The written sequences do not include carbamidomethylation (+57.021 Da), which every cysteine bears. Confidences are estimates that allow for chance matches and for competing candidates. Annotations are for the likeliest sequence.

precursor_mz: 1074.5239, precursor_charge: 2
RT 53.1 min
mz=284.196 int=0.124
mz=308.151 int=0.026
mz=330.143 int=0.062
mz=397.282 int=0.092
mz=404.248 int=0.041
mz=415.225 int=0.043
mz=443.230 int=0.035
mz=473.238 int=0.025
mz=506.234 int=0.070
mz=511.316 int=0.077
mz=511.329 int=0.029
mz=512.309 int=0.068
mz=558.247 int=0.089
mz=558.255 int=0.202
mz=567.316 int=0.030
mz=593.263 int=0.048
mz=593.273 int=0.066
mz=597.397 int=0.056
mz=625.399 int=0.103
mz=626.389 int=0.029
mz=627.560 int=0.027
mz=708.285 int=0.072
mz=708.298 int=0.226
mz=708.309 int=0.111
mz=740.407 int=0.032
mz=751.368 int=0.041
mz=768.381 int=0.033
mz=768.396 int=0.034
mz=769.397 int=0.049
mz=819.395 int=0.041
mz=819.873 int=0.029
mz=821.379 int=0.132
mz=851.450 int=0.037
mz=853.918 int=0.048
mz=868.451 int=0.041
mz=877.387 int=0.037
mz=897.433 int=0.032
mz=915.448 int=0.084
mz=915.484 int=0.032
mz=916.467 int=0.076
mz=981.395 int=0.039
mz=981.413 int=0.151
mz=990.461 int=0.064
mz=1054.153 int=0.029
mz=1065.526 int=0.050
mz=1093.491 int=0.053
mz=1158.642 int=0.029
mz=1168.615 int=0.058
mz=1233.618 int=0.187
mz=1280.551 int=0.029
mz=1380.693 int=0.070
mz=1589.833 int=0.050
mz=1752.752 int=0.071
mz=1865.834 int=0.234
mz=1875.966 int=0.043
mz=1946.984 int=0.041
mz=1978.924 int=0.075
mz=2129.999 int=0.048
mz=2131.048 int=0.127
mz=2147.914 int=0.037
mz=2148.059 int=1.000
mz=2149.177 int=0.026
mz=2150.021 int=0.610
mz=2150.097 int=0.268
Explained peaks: 404.248 -> y4 | 1233.618 -> y12 | 1380.693 -> y13 | 1875.966 -> y18 | 1946.984 -> y19 | 330.143 -> b4 | 443.230 -> b5 | 558.255 -> b6 | 768.396 -> b8 | 915.448 -> b9 | 751.368 -> b8-NH3 | 1065.526 -> p-H2O++
Proposed peptide: NSAGIDPIFPTMGSNIELSGK
Estimated confidence: strong
Chemical formula: C93H150N24O32S
Calculated monoisotopic mass: 2147.0569 Da
Explained intensity: 15%
Backbone bonds with an ion: 8 of 20
Order not shown by the fragments: N1-S2, P7-I8, P10-E17, L18-K21

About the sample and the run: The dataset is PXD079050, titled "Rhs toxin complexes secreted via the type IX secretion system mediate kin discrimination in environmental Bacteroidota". The sample analysed here came from Chryseobacterium nematophagum. The sample: material: culture supernatant (secreted proteins); time: overnight culture; extract: TCA precipitation. The protease used was trypsin. The measurements were made on timsTOF HT.